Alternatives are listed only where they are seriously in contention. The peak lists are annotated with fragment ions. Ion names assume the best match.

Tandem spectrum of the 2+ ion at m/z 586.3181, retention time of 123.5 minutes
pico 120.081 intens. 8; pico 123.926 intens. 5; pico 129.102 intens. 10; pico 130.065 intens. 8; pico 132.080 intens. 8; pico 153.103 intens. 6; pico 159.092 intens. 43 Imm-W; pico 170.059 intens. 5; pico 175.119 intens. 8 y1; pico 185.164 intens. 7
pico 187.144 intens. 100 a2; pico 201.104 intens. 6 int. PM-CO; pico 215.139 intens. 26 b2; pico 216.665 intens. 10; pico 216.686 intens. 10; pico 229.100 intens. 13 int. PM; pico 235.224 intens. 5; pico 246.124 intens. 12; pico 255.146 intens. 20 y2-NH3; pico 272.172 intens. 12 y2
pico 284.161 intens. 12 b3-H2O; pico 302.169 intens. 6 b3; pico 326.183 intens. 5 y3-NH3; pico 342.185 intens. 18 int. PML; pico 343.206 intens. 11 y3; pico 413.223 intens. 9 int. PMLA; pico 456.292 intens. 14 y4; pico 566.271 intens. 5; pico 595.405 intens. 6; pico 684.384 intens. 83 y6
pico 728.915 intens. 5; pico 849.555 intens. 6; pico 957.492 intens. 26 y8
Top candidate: TLSWPMLAPR [high, 99%]
Modifications: none; Elemental formula: C54H86N14O13S; Share of listed intensity explained: 78%; Cleavages seen: 7 of 9; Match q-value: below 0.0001; Protein's organism: Proteus mirabilis; Observed mass: 1170.622 Da; Stretches of unproven order: T1-L2, P5-M6

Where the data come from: Species in the dataset: Candida albicans and Proteus mirabilis HI4320. Conditions of this sample: strain: HI4320; medium: KBM cell culture medium; treatment: none (unconditioned medium); time: 5 h. The proteins were cleaved with trypsin. The mass spectrometer was Q Exactive HF.